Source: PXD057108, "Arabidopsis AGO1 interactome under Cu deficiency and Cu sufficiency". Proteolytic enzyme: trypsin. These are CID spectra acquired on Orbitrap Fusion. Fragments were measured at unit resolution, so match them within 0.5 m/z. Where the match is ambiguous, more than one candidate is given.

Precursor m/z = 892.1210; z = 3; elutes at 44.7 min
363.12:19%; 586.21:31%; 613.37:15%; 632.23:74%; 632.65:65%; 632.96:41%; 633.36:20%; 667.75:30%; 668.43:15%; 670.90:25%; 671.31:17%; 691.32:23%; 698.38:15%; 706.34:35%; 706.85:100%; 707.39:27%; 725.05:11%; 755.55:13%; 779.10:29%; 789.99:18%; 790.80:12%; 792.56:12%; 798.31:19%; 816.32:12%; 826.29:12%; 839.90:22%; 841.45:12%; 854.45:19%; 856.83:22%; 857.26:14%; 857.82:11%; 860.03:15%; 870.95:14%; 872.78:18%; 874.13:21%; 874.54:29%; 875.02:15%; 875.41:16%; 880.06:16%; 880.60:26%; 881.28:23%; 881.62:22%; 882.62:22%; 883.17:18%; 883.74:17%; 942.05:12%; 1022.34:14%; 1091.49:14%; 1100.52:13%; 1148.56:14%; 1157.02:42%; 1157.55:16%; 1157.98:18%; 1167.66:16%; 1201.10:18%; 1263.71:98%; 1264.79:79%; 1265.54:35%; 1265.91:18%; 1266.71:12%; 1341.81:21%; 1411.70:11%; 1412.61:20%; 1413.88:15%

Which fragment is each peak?
363.12 y3, 691.32 y6, 792.56 y7, 1022.34 y9, 1263.71 y12, 632.23 y12^2, 667.75 y13^2, 586.21 b6, 613.37 b12^2, 670.90 b13^2, 1411.70 b14, 706.85 b14^2, 798.31 b16^2, 942.05 b19^2, 1100.52 b22^2, 1157.02 b23^2, 882.62 b18-18^2

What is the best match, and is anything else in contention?
ASSVKIPVVSQEDAPSGETTSQLSEK (very strong)

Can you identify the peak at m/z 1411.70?
m/z 1411.70 is assigned as b14, that is, the first 14 residues (ASSVKIPVVSQEDA), charge 1+.

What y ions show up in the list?
y3, y6, y7, y9, y12 and y13.